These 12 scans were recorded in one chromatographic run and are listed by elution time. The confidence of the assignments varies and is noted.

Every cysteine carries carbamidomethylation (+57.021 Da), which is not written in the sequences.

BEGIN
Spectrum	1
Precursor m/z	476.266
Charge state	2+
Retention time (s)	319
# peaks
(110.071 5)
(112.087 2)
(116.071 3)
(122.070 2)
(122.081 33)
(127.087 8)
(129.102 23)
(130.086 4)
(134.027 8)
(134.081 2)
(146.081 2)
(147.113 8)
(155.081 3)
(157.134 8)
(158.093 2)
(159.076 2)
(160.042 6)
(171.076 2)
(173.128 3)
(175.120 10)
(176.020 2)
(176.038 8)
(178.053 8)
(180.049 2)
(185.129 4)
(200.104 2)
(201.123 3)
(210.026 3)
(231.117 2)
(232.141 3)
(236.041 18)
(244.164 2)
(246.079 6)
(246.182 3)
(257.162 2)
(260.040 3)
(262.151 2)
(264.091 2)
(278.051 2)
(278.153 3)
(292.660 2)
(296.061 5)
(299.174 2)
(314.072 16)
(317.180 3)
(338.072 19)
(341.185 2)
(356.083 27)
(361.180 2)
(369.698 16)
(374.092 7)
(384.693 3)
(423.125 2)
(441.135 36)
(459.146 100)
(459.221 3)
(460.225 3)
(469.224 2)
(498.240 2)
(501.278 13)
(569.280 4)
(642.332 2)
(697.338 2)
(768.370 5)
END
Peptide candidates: unassigned

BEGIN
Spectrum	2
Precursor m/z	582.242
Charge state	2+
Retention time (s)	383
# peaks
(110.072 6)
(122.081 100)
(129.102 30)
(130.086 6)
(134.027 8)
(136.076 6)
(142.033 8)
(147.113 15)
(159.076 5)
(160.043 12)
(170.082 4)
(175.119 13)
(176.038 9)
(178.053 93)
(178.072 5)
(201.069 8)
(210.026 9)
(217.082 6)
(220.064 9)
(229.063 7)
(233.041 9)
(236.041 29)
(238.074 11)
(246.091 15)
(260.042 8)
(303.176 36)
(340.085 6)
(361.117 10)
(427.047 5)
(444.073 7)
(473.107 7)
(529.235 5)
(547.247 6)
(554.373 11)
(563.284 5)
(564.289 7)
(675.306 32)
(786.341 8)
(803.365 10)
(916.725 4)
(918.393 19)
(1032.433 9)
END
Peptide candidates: no peptide assigned

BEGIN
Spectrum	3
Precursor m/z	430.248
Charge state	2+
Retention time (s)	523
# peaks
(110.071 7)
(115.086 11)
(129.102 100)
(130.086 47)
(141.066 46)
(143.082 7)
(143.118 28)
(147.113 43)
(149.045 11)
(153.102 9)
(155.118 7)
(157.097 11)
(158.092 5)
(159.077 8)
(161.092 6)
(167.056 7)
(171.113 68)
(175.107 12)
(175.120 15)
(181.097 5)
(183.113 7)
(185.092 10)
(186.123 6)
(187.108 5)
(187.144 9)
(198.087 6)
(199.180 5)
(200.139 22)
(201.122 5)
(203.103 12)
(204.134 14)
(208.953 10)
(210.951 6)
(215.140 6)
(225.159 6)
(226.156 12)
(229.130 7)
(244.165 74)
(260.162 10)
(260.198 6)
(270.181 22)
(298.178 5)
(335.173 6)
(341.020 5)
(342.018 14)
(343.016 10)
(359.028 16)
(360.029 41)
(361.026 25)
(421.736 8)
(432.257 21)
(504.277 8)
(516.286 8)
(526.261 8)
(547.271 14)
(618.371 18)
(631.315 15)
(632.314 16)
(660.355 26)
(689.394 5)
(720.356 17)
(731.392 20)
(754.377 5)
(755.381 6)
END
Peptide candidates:
#1 KADEVLGK: moderate, 65%
#2 KALEAAEK: very weak, 10%
#3 something else: very weak, 25%
The fragments do not clearly separate these candidates.
Peak identities (first sequence): y1 at 147.113, y2 at 204.134, y6 at 660.355, y7 at 731.392, b2 at 200.139, y1-H2O at 129.102, y1-NH3 at 130.086, y2-H2O at 186.123, y2-NH3 at 187.108, b2-NH3 at 183.113, precursor-NH3++ at 421.736

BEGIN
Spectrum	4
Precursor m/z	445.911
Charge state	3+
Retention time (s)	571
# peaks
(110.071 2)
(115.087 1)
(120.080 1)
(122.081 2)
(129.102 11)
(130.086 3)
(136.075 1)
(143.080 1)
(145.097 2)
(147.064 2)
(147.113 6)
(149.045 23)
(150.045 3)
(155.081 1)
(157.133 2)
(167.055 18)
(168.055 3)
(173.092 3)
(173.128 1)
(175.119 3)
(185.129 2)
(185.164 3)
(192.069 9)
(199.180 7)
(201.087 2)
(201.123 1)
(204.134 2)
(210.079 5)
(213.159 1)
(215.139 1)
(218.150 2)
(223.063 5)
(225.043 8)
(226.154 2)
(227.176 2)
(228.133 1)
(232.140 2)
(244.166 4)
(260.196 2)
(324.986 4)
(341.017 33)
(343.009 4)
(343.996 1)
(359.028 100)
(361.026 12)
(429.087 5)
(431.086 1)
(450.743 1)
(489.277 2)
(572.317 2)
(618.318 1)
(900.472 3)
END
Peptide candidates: not identified

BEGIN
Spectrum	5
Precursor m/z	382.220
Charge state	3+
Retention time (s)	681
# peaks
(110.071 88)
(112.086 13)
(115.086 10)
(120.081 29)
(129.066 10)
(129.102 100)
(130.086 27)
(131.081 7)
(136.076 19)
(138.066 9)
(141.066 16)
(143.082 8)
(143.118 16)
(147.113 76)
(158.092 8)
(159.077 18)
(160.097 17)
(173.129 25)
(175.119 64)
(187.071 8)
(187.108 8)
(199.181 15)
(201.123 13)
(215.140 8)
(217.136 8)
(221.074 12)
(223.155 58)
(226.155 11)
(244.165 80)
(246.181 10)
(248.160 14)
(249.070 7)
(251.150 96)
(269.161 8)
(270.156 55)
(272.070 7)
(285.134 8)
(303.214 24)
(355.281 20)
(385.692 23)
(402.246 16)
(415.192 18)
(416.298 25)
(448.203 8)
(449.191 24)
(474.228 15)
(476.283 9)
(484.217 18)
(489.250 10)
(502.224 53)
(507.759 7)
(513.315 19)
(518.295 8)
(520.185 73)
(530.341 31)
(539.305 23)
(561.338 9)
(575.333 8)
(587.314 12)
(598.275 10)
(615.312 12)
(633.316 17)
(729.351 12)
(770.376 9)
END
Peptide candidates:
#1 REESLNIKR: very strong, 98%
Share of listed intensity explained: 22%
Peak identities: y1 at 175.119, y2 at 303.214, y3 at 416.298, y4 at 530.341, b3 at 415.192, b4 at 502.224, b5 at 615.312, b6 at 729.351, y1-NH3 at 158.092, y4-NH3 at 513.315, b4-H2O at 484.217, a4 at 474.228, a5 at 587.314, Imm-R-NH3 at 112.086

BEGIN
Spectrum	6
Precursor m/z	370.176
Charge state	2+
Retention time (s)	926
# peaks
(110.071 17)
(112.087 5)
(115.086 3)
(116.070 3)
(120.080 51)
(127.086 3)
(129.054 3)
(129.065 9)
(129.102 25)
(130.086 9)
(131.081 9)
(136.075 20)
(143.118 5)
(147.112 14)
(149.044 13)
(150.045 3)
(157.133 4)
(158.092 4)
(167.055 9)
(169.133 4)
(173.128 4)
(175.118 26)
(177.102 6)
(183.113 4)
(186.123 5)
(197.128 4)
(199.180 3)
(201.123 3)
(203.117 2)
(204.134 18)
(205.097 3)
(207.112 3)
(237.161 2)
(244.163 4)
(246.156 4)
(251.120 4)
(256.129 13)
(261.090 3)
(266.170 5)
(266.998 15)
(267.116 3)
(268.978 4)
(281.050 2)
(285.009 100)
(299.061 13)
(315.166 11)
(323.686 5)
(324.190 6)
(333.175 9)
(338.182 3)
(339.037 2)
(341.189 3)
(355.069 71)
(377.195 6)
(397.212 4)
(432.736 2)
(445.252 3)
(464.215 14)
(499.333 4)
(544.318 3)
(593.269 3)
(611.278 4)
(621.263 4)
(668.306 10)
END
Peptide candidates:
#1 AGFMEGK: strong, 95%
Share of listed intensity explained: 29%
Peak identities: y1 at 147.112, y2 at 204.134, y3 at 333.175, y4 at 464.215, y5 at 611.278, y6 at 668.306, b2 at 129.065, y1-H2O at 129.102, y1-NH3 at 130.086, y2-H2O at 186.123, y3-H2O at 315.166, y5-H2O at 593.269, Imm-F at 120.080

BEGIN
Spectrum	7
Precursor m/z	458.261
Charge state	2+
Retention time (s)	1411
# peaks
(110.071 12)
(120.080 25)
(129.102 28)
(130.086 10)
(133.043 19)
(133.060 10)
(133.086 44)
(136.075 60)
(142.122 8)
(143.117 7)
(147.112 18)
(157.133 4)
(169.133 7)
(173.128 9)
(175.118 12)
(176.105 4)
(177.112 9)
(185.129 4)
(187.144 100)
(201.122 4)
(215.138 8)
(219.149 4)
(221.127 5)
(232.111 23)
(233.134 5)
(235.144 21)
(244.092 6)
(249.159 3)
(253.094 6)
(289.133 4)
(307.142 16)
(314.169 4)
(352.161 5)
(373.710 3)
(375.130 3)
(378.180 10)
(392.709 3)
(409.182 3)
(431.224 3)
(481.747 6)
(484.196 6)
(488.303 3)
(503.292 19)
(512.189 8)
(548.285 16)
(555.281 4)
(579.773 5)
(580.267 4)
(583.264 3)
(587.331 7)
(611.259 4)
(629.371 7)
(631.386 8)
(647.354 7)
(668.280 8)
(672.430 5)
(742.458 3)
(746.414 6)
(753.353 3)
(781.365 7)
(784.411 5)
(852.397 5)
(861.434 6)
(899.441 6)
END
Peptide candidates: no peptide assigned
Seems to contain ions of: TICVDHVGIACK (3+), giving y1 at 147.112, b2 at 215.138, y2 at 307.142, y3 at 378.180, y5 at 548.285, y6 at 647.354, y7 at 784.411, y8 at 899.441

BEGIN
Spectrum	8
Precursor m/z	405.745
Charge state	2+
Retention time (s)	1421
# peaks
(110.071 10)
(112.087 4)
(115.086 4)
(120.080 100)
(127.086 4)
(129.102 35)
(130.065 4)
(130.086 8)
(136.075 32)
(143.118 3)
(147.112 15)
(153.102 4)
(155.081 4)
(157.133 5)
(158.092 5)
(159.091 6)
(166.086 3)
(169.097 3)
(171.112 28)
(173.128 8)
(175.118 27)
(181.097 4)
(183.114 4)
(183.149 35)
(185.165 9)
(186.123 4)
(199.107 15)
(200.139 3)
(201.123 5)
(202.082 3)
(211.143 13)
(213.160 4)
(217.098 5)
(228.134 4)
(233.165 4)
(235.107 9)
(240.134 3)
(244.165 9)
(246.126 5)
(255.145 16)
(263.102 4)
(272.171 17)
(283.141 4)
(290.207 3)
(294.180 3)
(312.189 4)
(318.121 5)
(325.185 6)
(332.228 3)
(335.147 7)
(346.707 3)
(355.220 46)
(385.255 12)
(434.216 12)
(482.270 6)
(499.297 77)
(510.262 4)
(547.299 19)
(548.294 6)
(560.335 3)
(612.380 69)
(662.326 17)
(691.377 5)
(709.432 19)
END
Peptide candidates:
#1 TPLNLPR: strong, 95%
Share of listed intensity explained: 51%
Peak identities: y1 at 175.118, y2 at 272.171, y3 at 385.255, y4 at 499.297, y5 at 612.380, y6 at 709.432, y6++ at 355.220, b2 at 199.107, b3 at 312.189, y1-NH3 at 158.092, y2-NH3 at 255.145, y4-NH3 at 482.270, y6-NH3++ at 346.707, b2-H2O at 181.097, b3-H2O at 294.180, a2 at 171.112, internal PL-CO at 183.149, internal LN-CO at 200.139, internal PL at 211.143, internal LN at 228.134, internal PLN at 325.185, Imm-R-NH3 at 112.087

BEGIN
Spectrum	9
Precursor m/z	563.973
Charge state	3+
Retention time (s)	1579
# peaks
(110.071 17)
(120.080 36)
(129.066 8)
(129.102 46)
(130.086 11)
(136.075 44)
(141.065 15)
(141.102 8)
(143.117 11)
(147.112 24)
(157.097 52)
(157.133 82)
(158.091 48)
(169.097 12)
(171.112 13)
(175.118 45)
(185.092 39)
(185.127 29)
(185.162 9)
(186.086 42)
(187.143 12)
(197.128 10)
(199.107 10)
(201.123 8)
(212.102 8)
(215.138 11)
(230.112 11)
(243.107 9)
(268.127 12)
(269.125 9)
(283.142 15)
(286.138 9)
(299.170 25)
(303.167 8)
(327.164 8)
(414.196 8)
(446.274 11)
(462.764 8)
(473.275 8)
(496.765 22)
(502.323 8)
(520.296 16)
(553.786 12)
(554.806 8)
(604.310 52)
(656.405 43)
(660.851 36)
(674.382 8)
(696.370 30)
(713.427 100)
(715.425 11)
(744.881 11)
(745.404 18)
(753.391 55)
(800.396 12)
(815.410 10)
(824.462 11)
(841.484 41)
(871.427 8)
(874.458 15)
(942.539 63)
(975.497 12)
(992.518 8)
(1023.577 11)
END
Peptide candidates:
#1 ALNAITNPSINSYRR: very strong, 98%
Share of listed intensity explained: 36%
Peak identities: y1 at 175.118, y8 at 992.518, y8++ at 496.765, y9++ at 553.786, y10++ at 604.310, y11++ at 660.851, y12++ at 696.370, y13++ at 753.391, b2 at 185.127, b3 at 299.170, y1-NH3 at 158.091, y8-NH3 at 975.497, y13-NH3++ at 744.881, a2 at 157.133, Imm-Y at 136.075

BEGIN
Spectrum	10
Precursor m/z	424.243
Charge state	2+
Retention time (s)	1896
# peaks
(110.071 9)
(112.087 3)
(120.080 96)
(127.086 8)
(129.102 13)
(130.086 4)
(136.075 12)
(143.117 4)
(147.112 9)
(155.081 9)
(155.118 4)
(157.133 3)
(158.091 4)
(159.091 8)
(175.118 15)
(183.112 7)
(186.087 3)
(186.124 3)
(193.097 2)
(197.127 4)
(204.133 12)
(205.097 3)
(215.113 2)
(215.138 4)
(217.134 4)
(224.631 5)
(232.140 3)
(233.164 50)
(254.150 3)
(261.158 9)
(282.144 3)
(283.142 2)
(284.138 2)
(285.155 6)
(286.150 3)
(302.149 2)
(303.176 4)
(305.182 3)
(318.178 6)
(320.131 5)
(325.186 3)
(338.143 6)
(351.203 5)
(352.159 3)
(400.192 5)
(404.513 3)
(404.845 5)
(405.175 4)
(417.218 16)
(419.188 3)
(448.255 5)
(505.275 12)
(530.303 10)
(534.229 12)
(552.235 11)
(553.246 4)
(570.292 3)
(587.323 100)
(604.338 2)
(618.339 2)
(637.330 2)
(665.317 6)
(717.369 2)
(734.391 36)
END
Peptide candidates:
#1 LFGLNAGR: very strong, 99%
Share of listed intensity explained: 62%
Peak identities: y1 at 175.118, y2 at 232.140, y3 at 303.176, y4 at 417.218, y5 at 530.303, y6 at 587.323, y7 at 734.391, b2 at 261.158, b3 at 318.178, y1-NH3 at 158.091, y2-NH3 at 215.113, y3-NH3 at 286.150, y4-NH3 at 400.192, y6-NH3 at 570.292, y7-NH3 at 717.369, a2 at 233.164, internal NA at 186.087, internal FG at 205.097, internal GLN at 285.155, Imm-R-NH3 at 112.087, Imm-F at 120.080
Looks chimeric with: EAHVDLVGPFGK (3+), giving y1 at 147.112, y2 at 204.133, b3 at 338.143, y3 at 351.203, y4 at 448.255, y5 at 505.275, b5 at 552.235, y6 at 604.338, b6 at 665.317

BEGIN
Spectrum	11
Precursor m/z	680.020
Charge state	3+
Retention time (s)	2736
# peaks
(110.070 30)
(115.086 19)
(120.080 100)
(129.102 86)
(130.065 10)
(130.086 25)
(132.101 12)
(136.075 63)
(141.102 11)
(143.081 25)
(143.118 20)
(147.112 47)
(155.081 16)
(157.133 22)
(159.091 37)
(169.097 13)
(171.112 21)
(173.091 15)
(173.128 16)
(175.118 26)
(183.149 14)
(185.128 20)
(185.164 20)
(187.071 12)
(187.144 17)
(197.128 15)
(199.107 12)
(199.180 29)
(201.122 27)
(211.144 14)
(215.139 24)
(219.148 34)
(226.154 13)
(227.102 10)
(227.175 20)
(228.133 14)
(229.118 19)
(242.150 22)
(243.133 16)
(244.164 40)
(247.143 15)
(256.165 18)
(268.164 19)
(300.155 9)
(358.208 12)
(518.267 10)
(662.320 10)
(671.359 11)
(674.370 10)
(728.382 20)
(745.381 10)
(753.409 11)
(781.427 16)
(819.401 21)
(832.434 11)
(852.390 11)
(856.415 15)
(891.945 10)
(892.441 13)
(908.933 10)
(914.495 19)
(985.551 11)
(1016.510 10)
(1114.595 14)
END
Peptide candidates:
#1 AALAGIDHVEFWGIEANPK: strong, 90%
Share of listed intensity explained: 43%
Peak identities: y1 at 147.112, y2 at 244.164, y3 at 358.208, y6 at 671.359, y7 at 728.382, y15++ at 856.415, y16++ at 891.945, b2 at 143.081, b3 at 256.165, y1-H2O at 129.102, y1-NH3 at 130.086, y2-H2O at 226.154, y14-NH3++ at 819.401, a2 at 115.086, internal LAG at 242.150, internal GIE at 300.155, Imm-H at 110.070, Imm-F at 120.080, Imm-W at 159.091, y16++ isotope at 892.441

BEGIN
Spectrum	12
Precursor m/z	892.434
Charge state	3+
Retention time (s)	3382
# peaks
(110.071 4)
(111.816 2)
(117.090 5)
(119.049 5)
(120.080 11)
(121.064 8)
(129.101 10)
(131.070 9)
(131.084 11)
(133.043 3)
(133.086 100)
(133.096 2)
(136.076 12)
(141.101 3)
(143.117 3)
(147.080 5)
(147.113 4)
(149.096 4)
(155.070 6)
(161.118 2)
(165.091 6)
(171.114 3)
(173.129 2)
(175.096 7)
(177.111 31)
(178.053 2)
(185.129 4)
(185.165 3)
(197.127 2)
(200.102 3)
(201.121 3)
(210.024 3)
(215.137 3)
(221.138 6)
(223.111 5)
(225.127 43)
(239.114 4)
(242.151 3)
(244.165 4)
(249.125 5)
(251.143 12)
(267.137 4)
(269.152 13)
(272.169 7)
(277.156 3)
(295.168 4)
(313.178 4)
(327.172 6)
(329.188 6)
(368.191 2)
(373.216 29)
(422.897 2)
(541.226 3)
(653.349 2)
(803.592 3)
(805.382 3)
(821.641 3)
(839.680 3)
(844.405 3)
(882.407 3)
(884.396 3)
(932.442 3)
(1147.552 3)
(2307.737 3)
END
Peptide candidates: no peptide assigned

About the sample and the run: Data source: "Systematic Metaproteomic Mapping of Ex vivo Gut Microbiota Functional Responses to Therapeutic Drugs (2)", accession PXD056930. Peptides were produced with trypsin as the protease. These are HCD spectra acquired on Orbitrap Exploris 480.